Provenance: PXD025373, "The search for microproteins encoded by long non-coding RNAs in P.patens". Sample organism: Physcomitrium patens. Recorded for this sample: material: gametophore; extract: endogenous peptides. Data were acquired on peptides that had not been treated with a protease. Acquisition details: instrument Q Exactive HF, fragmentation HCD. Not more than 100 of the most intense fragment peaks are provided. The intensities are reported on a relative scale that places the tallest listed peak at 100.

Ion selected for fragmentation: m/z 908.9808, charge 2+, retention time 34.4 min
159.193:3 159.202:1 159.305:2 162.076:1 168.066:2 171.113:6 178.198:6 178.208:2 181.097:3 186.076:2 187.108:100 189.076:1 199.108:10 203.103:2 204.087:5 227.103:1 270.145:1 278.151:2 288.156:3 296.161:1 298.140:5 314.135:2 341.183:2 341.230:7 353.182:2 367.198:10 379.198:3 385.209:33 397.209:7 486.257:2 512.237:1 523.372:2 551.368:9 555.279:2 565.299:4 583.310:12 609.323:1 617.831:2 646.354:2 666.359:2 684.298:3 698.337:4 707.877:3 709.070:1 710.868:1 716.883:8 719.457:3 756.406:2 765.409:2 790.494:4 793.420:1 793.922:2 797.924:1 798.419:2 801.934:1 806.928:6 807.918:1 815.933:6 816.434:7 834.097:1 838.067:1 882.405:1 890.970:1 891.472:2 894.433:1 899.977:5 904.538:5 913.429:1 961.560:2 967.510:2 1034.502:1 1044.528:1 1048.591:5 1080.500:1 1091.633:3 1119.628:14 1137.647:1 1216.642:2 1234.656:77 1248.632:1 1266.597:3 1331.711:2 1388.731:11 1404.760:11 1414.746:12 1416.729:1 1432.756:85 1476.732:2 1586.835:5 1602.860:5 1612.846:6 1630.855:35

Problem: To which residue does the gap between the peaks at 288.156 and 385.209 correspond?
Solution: The difference is 97.053, which corresponds to proline (P), residue mass 97.053.

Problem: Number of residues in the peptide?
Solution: 19 amino acid residues.

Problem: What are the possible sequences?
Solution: ALRPLPAANGSADPTPTPA (near certain, 99%)

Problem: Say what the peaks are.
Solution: 187.108 -> y2, 288.156 -> y3, 385.209 -> y4, 486.257 -> y5, 583.310 -> y6, 698.337 -> y7, 913.429 -> y10, 1266.597 -> y14, 1476.732 -> y16, 341.230 -> b3, 551.368 -> b5, 719.457 -> b7, 790.494 -> b8, 904.538 -> b9, 961.560 -> b10, 1048.591 -> b11, 1119.628 -> b12, 1234.656 -> b13, 617.831 -> b13^2, 1331.711 -> b14, 666.359 -> b14^2, 1432.756 -> b15, 716.883 -> b15^2, 765.409 -> b16^2, 1630.855 -> b17, 815.933 -> b17^2, 270.145 -> y3-H2O, 367.198 -> y4-H2O, 565.299 -> y6-H2O, 1080.500 -> y12-H2O, 807.918 -> y17-H2O^2, 1216.642 -> b13-H2O, 609.323 -> b13-NH3^2, 1414.746 -> b15-H2O, 707.877 -> b15-H2O^2, 756.406 -> b16-H2O^2, 1612.846 -> b17-H2O, 806.928 -> b17-H2O^2, 523.372 -> a5, 1091.633 -> a12, 1404.760 -> a15, 1602.860 -> a17, 899.977 -> precursor-H2O^2, 171.113 -> internal PT-CO, 181.097 -> internal PT-H2O, 199.108 -> internal PT, 278.151 -> internal PTP-H2O, 296.161 -> internal PTP, 314.135 -> internal DPT, 397.209 -> internal PTPT, 816.434 -> b17^2 iso1